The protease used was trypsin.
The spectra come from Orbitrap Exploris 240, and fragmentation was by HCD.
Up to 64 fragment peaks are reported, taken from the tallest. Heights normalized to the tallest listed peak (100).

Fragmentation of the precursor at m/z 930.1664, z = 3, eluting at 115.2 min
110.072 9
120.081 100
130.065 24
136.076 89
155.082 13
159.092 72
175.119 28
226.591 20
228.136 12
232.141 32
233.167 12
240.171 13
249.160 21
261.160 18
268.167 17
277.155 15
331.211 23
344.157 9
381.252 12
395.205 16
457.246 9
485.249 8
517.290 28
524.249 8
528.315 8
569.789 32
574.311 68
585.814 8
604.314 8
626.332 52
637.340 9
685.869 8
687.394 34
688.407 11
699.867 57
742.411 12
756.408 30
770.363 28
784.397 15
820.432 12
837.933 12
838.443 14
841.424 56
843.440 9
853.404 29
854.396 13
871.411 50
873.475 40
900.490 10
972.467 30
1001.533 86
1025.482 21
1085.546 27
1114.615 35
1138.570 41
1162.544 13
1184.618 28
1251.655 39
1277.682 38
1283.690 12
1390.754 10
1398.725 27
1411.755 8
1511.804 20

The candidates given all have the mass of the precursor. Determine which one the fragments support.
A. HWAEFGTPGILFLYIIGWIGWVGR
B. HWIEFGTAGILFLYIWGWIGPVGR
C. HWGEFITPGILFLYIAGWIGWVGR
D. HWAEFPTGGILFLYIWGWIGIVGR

Answer: C
The counts of b and y ions that match are 7 for A, 5 for B, 23 for C and 3 for D.

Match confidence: 99%
Peak annotations:
110.072 → immonium H
120.081 → immonium F
136.076 → immonium Y
155.082 → PG internal
159.092 → immonium W
175.119 → y1
232.141 → y2
233.167 → FI-CO internal
249.160 → LY-CO internal
261.160 → FI internal
268.167 → PGI internal
277.155 → LY internal
331.211 → y3
381.252 → PGIL internal
517.290 → y4
569.789 → b10(2+)
574.311 → y5
626.332 → b11(2+)
687.394 → y6
699.867 → b12(2+)
756.408 → b13(2+)
770.363 → b6
837.933 → b14(2+)
853.404 → b7-H2O
871.411 → b7
873.475 → y7
1001.533 → y9
1025.482 → b9
1114.615 → y10
1138.570 → b10
1251.655 → b11
1277.682 → y11
1390.754 → y12
1398.725 → b12
1511.804 → b13